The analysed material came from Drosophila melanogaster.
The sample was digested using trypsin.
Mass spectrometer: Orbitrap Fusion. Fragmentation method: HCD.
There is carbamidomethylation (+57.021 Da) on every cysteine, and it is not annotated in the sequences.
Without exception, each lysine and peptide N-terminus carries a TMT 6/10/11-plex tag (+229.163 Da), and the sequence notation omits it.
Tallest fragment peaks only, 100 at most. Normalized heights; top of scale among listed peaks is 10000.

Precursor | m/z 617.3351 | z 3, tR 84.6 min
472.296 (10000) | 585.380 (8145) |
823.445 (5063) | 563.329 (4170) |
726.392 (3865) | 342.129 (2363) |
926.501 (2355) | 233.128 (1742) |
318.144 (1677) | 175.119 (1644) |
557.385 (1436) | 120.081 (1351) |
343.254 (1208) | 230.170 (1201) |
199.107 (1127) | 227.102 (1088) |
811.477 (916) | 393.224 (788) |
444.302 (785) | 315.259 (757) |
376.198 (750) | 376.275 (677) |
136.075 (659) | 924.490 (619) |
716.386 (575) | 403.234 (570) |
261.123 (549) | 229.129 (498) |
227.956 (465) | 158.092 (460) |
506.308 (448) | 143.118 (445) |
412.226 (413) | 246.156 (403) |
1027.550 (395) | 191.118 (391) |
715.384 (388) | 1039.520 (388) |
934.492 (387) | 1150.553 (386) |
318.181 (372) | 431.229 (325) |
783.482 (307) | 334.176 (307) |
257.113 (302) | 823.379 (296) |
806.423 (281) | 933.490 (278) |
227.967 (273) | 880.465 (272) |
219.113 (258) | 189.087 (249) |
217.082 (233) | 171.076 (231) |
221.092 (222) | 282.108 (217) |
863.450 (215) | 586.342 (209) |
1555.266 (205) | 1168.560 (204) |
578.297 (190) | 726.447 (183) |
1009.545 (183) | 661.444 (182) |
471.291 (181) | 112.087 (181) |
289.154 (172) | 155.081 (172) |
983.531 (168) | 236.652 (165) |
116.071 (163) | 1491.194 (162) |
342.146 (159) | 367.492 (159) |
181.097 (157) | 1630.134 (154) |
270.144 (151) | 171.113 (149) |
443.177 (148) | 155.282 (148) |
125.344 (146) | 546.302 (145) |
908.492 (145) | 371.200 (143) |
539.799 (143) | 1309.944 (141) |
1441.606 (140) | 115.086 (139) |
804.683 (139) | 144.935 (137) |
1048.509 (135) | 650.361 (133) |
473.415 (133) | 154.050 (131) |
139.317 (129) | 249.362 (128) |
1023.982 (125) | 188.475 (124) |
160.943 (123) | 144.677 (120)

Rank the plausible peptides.
- IEIPEDTPYGIFAR 99%

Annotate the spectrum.
imm(R-NH3) at 112.087, imm(F) at 120.081, imm(Y) at 136.075, int GI-CO at 143.118, y1-NH3 at 158.092, int GI at 171.113, y1 at 175.119, int TP-H2O at 181.097, int DT-CO at 189.087, int FA-CO at 191.118, int TP at 199.107, int DT at 217.082, int FA at 219.113, int YG at 221.092, int PE at 227.102, y2-NH3 at 229.129, intact tag at 230.170, int PY-CO at 233.128, y2 at 246.156, int PY at 261.123, a1 at 315.259, int PYG at 318.144, int GIF at 318.181, int YGI at 334.176, int PED at 342.129, b1 at 343.254, y3-NH3 at 376.198, y3 at 393.224, y7 2+ at 412.226, int PYGI at 431.229, int PEDT at 443.177, a2 at 444.302, b2 at 472.296, y4 at 506.308, y5-NH3 at 546.302, a3 at 557.385, y5 at 563.329, int PYGIF at 578.297, b3 at 585.380, y6 at 726.392, a5 at 783.482, y7-NH3 at 806.423, b5 at 811.477, y7 at 823.445, b6-H2O at 908.492, y8 at 924.490, b6 at 926.501, b7-H2O at 1009.545, b7 at 1027.550, y9 at 1039.520, y10-H2O at 1150.553, y10 at 1168.560

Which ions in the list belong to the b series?
b1, b2, b3, b5, b6 and b7.

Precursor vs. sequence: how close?
The mass error is +0.5 ppm, as the calculated m/z is 617.3348.